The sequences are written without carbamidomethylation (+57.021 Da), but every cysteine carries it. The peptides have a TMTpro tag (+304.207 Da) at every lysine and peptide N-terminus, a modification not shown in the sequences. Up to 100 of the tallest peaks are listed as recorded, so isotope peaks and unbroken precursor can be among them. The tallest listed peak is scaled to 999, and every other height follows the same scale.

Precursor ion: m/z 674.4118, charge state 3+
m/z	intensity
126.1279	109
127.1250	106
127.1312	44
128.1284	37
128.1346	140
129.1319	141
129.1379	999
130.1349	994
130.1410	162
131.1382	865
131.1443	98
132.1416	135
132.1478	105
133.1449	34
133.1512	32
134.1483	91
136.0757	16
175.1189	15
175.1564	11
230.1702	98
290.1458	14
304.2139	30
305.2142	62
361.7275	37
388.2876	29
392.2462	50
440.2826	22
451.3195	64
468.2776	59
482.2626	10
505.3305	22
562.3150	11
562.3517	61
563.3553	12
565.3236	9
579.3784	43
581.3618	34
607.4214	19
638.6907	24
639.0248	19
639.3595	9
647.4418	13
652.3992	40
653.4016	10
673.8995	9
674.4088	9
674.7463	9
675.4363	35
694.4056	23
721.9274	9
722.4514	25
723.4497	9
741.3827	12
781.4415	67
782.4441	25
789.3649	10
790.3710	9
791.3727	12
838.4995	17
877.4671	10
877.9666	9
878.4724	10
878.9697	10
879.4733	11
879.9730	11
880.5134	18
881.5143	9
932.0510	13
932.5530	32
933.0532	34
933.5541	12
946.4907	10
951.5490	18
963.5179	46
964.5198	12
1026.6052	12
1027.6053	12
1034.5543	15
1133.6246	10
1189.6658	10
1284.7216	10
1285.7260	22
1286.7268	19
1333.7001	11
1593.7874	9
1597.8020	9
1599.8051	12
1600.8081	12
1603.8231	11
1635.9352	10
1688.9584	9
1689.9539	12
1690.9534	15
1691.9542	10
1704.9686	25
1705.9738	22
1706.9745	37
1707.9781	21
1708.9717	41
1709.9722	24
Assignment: SLGLYGKDQK, 0.99
Modified residues: only the fixed ones
Molecular formula: C73[13C]21H156N16[15N]6O25
Calculated monoisotopic mass: 2020.2139 Da
Error: -0.1 ppm
Backbone bonds with an ion: 7 of 9
Precursor neutral mass: 2020.214 Da
Order not fixed by the main ion series: L4-Y5, G6-K7
Peaks accounted for: 126.1279: reporter | 127.1250: reporter | 127.1312: reporter | 128.1284: reporter | 128.1346: reporter | 129.1319: reporter | 129.1379: reporter | 130.1349: reporter | 130.1410: reporter | 131.1382: reporter | 131.1443: reporter | 132.1416: reporter | 132.1478: reporter | 133.1449: reporter | 133.1512: reporter | 134.1483: reporter | 136.0757: imm(Y) | 305.2142: intact tag | 392.2462: b1 | 451.3195: y1 | 505.3305: b2 | 562.3517: b3 | 563.3553: b3+i | 579.3784: y2 | 674.4088: p^3 | 674.7463: p^3+i | 694.4056: y3 | 721.9274: b8^2 | 838.4995: b5

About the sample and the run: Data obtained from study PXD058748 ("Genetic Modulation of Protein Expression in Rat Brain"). organism=Rattus norvegicus. Experimental condition: material: whole brain. Digestion: trypsin. Precursors were fragmented using HCD; instrument: Orbitrap Fusion.